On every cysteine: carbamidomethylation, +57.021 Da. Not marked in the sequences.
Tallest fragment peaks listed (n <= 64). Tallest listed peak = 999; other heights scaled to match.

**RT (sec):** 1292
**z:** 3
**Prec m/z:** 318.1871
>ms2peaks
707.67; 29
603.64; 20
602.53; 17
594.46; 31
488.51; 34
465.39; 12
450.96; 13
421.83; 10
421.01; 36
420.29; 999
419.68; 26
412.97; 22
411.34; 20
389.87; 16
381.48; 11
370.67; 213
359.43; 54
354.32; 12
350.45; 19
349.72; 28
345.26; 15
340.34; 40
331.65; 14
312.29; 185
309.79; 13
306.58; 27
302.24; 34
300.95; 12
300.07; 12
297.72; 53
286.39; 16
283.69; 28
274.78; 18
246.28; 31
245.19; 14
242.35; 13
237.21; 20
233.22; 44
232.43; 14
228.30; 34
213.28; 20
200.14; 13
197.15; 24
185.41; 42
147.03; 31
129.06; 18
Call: IVHDELVK
Confidence: 99%
Monoisotopic mass: 951.5389 Da
Matched intensity: 75%
Neutral mass: 951.539 Da
Peak labels:
185.41 a2
228.30 y2-H2O
233.22 b4++
246.28 y2
297.72 b5++
302.24 y5++
312.29 precursor-H2O+++
359.43 y3
370.67 y6++
420.29 y7++
488.51 y4
594.46 b5
603.64 y5
707.67 b6

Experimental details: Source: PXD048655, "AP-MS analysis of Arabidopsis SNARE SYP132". The sample material stems from Arabidopsis thaliana. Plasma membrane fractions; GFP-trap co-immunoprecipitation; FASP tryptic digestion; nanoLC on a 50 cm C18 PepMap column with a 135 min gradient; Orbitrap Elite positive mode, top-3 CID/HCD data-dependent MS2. Recorded for this sample: material: plasma membrane fraction, GFP-trap co-immunoprecipitate. Digested with trypsin. Instrument: LTQ Orbitrap Elite (fragmentation by CID). MS2 resolution: low (0.5 m/z tolerance).